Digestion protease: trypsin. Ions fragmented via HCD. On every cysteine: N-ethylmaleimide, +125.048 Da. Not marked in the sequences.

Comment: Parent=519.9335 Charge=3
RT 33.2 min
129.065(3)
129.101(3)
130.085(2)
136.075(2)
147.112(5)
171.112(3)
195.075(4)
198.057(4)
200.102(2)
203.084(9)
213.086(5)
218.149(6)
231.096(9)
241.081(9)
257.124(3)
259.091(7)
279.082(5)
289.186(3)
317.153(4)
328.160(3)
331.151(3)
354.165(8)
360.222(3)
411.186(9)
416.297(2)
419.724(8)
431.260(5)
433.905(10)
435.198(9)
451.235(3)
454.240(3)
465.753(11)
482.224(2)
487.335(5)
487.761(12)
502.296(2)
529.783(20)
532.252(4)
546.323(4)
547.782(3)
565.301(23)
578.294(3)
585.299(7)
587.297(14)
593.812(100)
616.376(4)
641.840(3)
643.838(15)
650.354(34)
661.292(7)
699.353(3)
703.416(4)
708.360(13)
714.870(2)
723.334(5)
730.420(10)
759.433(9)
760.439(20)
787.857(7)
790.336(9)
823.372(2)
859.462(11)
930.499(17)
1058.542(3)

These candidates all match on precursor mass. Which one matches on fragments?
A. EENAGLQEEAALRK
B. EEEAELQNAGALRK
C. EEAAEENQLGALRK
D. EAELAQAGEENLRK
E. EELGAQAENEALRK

Best fit: E
Counting the matched b and y ions gives 6 for A, 6 for B, 6 for C, 3 for D and 14 for E.

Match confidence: firm
Fragment matches: 129.065 -> internal GA | 129.101 -> y1-H2O | 130.085 -> y1-NH3 | 147.112 -> y1 | 171.112 -> internal LG | 200.102 -> internal AQ | 231.096 -> a2 | 241.081 -> b2-H2O | 257.124 -> internal GAQ | 259.091 -> b2 | 328.160 -> internal GAQA | 354.165 -> b3-H2O | 411.186 -> b4-H2O | 416.297 -> y3 | 433.905 -> y12³⁺ | 465.753 -> y8²⁺ | 482.224 -> b5-H2O | 487.335 -> y4 | 529.783 -> y9²⁺ | 565.301 -> y10²⁺ | 585.299 -> y11-NH3²⁺ | 593.812 -> y11²⁺ | 616.376 -> y5 | 641.840 -> y12-NH3²⁺ | 650.354 -> y12²⁺ | 714.870 -> y13²⁺ | 730.420 -> y6 | 859.462 -> y7 | 930.499 -> y8